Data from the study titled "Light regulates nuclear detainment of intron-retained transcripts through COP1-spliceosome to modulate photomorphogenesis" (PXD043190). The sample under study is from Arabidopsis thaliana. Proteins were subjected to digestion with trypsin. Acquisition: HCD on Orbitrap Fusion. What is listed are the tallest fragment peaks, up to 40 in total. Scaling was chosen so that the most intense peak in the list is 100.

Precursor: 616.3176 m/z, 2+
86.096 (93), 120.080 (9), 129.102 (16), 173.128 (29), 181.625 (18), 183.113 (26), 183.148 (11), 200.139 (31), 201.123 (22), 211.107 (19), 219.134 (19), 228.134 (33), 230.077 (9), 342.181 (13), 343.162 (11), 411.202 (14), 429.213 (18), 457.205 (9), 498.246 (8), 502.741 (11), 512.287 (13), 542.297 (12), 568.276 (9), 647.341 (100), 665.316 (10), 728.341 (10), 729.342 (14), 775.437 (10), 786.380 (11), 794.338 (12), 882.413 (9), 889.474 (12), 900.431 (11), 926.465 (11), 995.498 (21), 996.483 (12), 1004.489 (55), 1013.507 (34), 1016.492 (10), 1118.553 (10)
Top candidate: LNDNKPPFSIS - 0.99
Modifications: none
Precursor mass error: -3.1 ppm
Share of listed intensity explained: 64%
Specificity: one end was not made by the enzyme
Assigned peaks: Imm-L/I 86.096, Imm-F 120.080, a2 200.139, y2-H2O 201.123, b2-NH3 211.107, y2 219.134, b2 228.134, internal-ND 230.077, internal-PPF 342.181, b3 343.162, a4 429.213, b4 457.205, internal-PPFSI 542.297, b5-NH3 568.276, y6 647.341, y7 775.437, y8 889.474, b8 926.465, b9-H2O 995.498, b9-NH3 996.483, b9 1013.507, y10 1118.553